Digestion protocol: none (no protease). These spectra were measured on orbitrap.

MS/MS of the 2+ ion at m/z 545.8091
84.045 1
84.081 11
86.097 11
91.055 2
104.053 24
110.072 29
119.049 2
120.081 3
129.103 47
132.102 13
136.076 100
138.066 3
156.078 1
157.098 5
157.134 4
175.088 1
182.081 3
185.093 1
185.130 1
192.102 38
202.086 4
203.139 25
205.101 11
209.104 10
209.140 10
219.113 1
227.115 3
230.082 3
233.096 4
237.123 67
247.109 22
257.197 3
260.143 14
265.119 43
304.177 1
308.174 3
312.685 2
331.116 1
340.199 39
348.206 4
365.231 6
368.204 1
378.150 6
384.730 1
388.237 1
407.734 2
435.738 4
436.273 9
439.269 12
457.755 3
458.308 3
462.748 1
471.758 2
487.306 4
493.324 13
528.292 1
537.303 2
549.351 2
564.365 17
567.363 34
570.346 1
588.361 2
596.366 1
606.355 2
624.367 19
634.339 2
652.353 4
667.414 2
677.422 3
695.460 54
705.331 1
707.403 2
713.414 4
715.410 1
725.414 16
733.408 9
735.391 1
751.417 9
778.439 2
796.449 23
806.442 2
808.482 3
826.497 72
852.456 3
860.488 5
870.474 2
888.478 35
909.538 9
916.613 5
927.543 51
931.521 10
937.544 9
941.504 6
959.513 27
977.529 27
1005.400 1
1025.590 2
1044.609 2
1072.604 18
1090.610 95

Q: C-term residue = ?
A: Leucine or isoleucine, L/I.

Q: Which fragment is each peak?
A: imm K-NH3 84.08; imm L/I 86.10; imm M 104.05; imm H 110.07; y1+ 132.10; imm Y 136.08; y2-H2O+ 185.13; y2+ 203.14; internal-TM-CO 205.10; internal-HA 209.10; internal-TM 233.10; a2+ 237.12; b2-H2O+ 247.11; internal-KK 257.20; internal-MK 260.14; b2+ 265.12; internal-VHA 308.17; y3+ 340.20; internal-KVH 365.23; b3-H2O+ 378.15; internal-MKK 388.24; b7-H2O++ 435.74; y4+ 439.27; internal-MKKV 487.31; internal-KKVH 493.32; precursor-NH3++ 537.30; y5+ 567.36; b5-H2O+ 634.34; b5+ 652.35; y6+ 695.46; b6-H2O+ 733.41; b6+ 751.42; y7+ 826.50; a7+ 860.49; b7-H2O+ 870.47; b7+ 888.48; y8-H2O+ 909.54; y8+ 927.54; a8+ 931.52; b8-H2O+ 941.50; b8+ 959.51; precursor+ 1090.61

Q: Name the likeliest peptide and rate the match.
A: YTMKKVHAL
How sure: 0.99

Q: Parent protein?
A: Tissue factor pathway inhibitor (TFPI, P10646), residues 3 to 11.

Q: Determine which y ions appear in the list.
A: y1, y2, y3, y4, y5, y6, y7 and y8.

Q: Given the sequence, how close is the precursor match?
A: Error in ppm: +2.9 (calculated m/z 545.8075).